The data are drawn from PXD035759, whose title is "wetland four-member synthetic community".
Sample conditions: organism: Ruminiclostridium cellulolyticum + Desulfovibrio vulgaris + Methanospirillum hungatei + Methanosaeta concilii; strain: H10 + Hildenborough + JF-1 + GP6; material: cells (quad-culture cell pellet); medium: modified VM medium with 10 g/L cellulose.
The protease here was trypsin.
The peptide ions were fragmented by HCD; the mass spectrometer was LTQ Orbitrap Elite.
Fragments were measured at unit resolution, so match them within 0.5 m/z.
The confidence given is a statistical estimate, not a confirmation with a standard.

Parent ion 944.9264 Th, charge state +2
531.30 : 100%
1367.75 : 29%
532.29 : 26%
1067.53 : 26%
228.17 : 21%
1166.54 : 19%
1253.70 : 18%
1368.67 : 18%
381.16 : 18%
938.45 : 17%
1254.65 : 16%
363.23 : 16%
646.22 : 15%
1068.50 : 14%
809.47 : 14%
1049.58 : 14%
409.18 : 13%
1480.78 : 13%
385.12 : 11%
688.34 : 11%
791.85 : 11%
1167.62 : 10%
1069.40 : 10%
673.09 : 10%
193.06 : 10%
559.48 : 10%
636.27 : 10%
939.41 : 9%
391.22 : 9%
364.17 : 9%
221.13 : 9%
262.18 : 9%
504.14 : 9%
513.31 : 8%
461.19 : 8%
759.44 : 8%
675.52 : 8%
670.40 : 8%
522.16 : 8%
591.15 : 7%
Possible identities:
#1 STGYLNSVEEYDPATDK (prob. 0.99)
Modified residues: none; Formula: C81H121N19O33; Error: +0.4 ppm; Intensity explained: 80%; Cleavages seen: 11 of 16; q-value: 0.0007; Species: Ruminiclostridium cellulolyticum; Measured neutral mass: 1887.838 Da; Order taken from the database: S1-Y4, P13-A14, D16-K17
Peaks accounted for: b3-H2O 228.17; y2 262.18; y3 363.23; a4 381.16; b4-H2O 391.22; b4 409.18; b5-H2O 504.14; y5-H2O 513.31; b5 522.16; y5 531.30; y5 13C 532.29; b6 636.27; y6 646.22; y12-H2O(2+) 675.52; y7 809.47; y8 938.45; y8 13C 939.41; y9-H2O 1049.58; y9 1067.53; y9 13C 1068.50; y10 1166.54; y10 13C 1167.62; y11 1253.70; y11 13C 1254.65; y12 1367.75; y12 13C 1368.67; y13 1480.78